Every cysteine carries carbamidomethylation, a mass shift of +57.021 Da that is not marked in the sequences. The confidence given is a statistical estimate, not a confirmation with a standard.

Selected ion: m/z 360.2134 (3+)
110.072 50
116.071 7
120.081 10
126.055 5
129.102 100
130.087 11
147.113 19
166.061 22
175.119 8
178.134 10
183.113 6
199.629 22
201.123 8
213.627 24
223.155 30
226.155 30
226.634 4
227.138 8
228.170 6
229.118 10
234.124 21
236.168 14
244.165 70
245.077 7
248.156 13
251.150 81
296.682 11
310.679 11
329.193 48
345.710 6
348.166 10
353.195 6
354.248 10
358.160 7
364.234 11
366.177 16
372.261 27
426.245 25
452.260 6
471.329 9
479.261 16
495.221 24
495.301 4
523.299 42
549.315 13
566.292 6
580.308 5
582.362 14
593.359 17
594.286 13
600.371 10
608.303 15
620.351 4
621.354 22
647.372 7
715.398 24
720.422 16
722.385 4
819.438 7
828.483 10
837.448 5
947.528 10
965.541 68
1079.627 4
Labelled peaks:
immonium H	110.072
y1-H2O	129.102
y1-NH3	130.087
y1	147.113
int(LD-CO)	201.123
a2	223.155
y2-H2O	226.155
y2-NH3	227.138
int(VK)	228.170
int(LD)	229.118
y4²⁺	236.168
y2	244.165
int(DE)	245.077
b2	251.150
y3-H2O	354.248
int(LDE)	358.160
b3	364.234
int(HLD)	366.177
y3	372.261
y4	471.329
b4	479.261
int(HLDE)	495.221
a5	580.308
y5-H2O	582.362
y5	600.371
b5	608.303
y6	715.398
y7	828.483
y8-H2O	947.528
y8	965.541
Call: LHLDEVKPK (99%)
Elemental formula: C49H83N13O14
Mass error: +0.1 ppm
Explained intensity: 62%
Bonds covered: 8 of 8
Protein match: CobW C-terminal domain-containing protein (LOC100836558, I1IDJ6)
Residues: 219-227
Taxon: Brachypodium distachyon

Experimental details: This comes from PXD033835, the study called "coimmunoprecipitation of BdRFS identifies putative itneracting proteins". Organism(s): Brachypodium distachyon. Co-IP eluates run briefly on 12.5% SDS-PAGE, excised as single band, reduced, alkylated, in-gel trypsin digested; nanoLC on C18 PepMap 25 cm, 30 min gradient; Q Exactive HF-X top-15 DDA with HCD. The sample: material: leaf; health: healthy; extract: co-immunoprecipitation eluate, in-gel trypsin digest. Protease used: trypsin. Charge deconvolution was applied to those fragments whose charge was readable.